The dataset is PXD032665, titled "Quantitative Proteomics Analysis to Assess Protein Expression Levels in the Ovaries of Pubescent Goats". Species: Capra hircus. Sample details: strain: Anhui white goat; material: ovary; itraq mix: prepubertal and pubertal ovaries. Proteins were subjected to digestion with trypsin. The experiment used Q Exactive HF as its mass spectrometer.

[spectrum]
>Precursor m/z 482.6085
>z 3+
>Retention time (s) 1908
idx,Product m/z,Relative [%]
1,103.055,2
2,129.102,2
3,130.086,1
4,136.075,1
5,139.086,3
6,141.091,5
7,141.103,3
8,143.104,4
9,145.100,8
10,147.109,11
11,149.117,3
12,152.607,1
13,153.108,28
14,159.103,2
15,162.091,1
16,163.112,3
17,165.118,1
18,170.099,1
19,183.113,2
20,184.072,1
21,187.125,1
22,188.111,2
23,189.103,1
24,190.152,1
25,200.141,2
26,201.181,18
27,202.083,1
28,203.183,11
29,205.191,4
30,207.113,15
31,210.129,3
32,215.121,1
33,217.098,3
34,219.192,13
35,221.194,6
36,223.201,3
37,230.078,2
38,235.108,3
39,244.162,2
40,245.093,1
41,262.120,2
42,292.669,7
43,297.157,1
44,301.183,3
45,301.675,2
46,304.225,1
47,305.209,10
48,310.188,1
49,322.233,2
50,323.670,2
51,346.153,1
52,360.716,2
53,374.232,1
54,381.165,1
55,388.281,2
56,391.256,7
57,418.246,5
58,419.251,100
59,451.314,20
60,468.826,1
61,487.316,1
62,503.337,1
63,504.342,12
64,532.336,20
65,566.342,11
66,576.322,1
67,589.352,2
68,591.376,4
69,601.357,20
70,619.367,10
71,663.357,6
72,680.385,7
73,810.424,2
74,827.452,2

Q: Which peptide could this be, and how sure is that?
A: [iTRAQ8plex]-NISFNDK[iTRAQ8plex]
Est. probability: 99%

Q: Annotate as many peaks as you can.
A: int. SF-CO 207.113, int. SF-H2O 217.098, int. SF 235.108, intact tag 305.209, a1 391.256, b1 419.251, y1 451.314, a2 504.342, b2 532.336, y2 566.342, a3 591.376, b3-H2O 601.357, b3 619.367, y3-NH3 663.357, y3 680.385, y4-NH3 810.424, y4 827.452